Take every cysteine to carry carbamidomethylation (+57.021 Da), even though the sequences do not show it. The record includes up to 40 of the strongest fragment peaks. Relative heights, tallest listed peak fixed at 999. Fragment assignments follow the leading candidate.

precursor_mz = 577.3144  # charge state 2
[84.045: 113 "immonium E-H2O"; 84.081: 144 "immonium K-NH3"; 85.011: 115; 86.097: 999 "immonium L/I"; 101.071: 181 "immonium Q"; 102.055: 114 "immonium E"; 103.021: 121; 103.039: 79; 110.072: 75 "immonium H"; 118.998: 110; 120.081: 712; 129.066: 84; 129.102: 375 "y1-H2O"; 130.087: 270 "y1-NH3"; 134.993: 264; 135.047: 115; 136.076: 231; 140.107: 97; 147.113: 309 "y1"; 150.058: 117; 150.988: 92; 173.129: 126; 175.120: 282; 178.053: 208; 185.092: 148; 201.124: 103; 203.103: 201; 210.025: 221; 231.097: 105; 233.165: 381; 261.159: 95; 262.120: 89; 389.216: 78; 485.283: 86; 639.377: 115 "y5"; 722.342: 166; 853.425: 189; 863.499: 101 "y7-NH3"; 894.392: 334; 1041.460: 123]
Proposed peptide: [+43.0058]-TEQIEHILK
Certainty: 25%
Observed mass: 1152.614 Da

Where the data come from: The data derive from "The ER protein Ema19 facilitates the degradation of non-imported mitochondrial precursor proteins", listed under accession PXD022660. The study's record names Chlamydomonas reinhardtii and Saccharomyces cerevisiae. Sample conditions: material: cell lysate; medium: full medium with 2% glucose; extract: GFP-Trap co-immunoprecipitation, on-bead tryptic digest. The peptides result from digestion with trypsin. Recorded on Q Exactive HF. Fragment m/z values are singly charged equivalents where a charge could be assigned, and as recorded otherwise.